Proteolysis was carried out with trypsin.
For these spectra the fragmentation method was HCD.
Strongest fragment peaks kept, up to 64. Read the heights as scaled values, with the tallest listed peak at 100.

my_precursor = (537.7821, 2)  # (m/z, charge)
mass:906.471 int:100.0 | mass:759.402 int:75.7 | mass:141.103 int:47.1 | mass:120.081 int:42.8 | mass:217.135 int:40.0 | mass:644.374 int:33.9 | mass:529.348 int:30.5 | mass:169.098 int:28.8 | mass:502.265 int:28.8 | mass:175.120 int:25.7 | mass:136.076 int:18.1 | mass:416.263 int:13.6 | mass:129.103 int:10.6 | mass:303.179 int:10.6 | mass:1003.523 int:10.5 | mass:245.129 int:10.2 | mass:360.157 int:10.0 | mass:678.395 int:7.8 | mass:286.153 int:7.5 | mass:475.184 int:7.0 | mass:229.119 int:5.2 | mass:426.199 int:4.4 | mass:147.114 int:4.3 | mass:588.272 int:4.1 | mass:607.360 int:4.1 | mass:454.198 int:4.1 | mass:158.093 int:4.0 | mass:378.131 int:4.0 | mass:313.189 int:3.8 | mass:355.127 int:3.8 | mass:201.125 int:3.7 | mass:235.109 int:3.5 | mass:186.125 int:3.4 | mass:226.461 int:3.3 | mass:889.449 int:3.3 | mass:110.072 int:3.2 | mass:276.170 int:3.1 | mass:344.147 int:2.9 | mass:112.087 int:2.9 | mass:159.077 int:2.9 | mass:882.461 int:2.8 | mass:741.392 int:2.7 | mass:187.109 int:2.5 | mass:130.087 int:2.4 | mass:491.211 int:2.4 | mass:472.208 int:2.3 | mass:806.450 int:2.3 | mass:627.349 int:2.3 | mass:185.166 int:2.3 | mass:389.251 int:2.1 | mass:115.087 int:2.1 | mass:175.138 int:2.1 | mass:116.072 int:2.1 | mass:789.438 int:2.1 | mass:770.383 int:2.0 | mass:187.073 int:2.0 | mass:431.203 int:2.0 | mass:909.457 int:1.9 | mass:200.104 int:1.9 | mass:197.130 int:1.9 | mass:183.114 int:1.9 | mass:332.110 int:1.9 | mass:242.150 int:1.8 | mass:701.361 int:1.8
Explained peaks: y1 = 175.12; y2 = 303.18; y3 = 416.26; y4 = 529.35; y5 = 644.37; y6 = 759.40; y7 = 906.47; y8 = 1003.52; y8^2+ = 502.27; b2 = 169.10; y1-NH3 = 158.09; y2-NH3 = 286.15; y5-NH3 = 627.35; y6-H2O = 741.39; y7-NH3 = 889.45; a2 = 141.10; internal DL-CO = 201.13; internal PF-CO = 217.14; internal DL = 229.12; internal IQ = 242.15; internal PF = 245.13; internal DDL = 344.15; internal PFD = 360.16; internal FDD = 378.13; internal PFDD = 475.18; internal PFDDL = 588.27; immonium R-NH3 = 112.09; immonium F = 120.08
Sequence: APFDDLIQR - almost certain, 99%
Modified residues: none
Calculated monoisotopic mass: 1073.5506 Da
Matched intensity: 82%
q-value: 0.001
Measured neutral mass: 1073.550 Da
Order taken from the database: none